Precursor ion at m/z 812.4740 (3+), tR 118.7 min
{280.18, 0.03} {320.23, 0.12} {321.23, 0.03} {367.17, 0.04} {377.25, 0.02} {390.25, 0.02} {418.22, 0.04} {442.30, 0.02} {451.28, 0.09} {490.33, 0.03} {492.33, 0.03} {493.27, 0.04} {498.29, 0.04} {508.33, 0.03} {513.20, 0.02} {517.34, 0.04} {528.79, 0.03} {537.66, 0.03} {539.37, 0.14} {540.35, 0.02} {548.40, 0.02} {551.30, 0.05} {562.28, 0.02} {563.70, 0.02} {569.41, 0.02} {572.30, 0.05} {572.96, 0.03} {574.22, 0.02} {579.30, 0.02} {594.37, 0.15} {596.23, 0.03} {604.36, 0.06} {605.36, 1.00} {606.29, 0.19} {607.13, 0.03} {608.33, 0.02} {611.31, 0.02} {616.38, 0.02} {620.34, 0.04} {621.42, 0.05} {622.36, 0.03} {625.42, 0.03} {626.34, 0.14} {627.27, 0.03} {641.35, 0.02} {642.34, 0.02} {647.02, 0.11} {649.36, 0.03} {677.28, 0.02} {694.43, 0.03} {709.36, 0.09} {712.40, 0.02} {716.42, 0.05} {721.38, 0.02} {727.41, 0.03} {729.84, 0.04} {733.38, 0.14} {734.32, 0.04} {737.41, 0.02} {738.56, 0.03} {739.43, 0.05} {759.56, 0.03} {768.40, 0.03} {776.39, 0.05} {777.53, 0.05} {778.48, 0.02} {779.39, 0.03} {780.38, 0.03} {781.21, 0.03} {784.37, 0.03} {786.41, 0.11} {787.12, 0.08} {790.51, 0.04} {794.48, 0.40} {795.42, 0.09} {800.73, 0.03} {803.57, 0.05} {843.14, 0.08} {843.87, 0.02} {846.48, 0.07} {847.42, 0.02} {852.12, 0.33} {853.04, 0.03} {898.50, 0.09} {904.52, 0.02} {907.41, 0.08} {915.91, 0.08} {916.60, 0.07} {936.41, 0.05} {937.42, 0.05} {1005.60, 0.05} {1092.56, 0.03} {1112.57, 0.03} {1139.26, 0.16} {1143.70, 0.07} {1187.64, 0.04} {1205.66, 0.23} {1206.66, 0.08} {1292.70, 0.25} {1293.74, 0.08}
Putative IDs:
1) (tmtpro)-SGLDLNTSLSPSLLQPGK(tmtpro) (99%)
Elemental formula: C95[13C]14H185N23[15N]4O34 | Precursor error: +3.0 ppm | Species: Homo sapiens | Measured neutral mass: 2434.400 Da
Fragment annotation: 451.28 = y1 | 490.33 = y2-H2O | 508.33 = y2 | 562.28 = b3 | 594.37 = b9-H2O(2+) | 605.36 = y3 | 606.29 = y3 M+1 | 647.02 = b10(2+) | 677.28 = b4 | 733.38 = y4 | 734.32 = y4 M+1 | 786.41 = b13-H2O(2+) | 790.51 = b5 | 846.48 = y5 | 847.42 = y5 M+1 | 852.12 = b14(2+) | 904.52 = b6 | 915.91 = b15(2+) | 1005.60 = b7 | 1092.56 = b8 | 1143.70 = y8 | 1187.64 = b9-H2O | 1205.66 = b9 | 1206.66 = b9 M+1 | 1292.70 = b10 | 1293.74 = b10 M+1

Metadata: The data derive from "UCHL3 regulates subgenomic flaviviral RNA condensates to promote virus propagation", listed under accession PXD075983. organism=Homo sapiens. Conditions of this sample: strain: HEK293; material: streptavidin pulldown of cell lysate; extract: biotinylated proteins (BASU proximity labelling, streptavidin enrichment); mixed conditions: ZIKV sfRNA-BoxB or control RNA motif, Zika virus or mock infection. Enzyme used for proteolysis: trypsin. Fragment spectra were generated by CID and measured on Q Exactive HF. Expect fragment mass errors of up to 0.5 m/z.